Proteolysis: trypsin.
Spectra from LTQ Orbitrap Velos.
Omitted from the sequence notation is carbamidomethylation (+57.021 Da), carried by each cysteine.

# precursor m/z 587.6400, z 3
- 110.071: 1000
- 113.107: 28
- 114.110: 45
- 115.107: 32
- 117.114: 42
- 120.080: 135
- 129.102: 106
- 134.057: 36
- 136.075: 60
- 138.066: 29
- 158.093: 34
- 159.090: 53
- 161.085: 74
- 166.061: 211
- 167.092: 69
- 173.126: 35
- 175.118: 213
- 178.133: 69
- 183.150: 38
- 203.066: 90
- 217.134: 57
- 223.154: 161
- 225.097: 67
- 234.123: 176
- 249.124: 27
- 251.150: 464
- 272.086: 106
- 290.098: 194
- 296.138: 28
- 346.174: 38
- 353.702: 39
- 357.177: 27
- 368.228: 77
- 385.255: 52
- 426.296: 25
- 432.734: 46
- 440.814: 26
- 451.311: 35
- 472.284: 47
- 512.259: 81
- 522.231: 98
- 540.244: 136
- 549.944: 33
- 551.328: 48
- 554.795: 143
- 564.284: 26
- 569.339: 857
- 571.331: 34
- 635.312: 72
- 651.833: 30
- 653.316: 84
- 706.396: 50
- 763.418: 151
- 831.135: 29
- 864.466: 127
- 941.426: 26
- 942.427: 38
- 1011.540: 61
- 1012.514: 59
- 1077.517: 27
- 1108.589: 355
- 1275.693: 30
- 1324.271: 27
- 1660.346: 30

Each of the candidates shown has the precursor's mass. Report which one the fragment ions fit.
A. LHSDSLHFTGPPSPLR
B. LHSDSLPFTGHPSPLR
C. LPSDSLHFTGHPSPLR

LHSDSLPFTGHPSPLR (B).

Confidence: 99%
Marked peaks: [(110.071, "imm. H"), (120.080, "imm. F"), (158.093, "y1-NH3"), (175.118, "y1"), (203.066, "internal SD"), (223.154, "a2"), (225.097, "internal HS"), (249.124, "internal FT"), (251.150, "b2"), (272.086, "internal SDS-H2O"), (290.098, "internal SDS"), (346.174, "internal PFT"), (353.702, "y6 2+"), (368.228, "y3-NH3"), (385.255, "y3"), (432.734, "y8 2+"), (472.284, "y4"), (522.231, "b5-H2O"), (540.244, "b5"), (549.944, "y15 3+"), (551.328, "y5-H2O"), (554.795, "y10 2+"), (569.339, "y5"), (635.312, "b6-H2O"), (653.316, "b6"), (706.396, "y6"), (763.418, "y7"), (864.466, "y8"), (1011.540, "y9"), (1108.589, "y10")]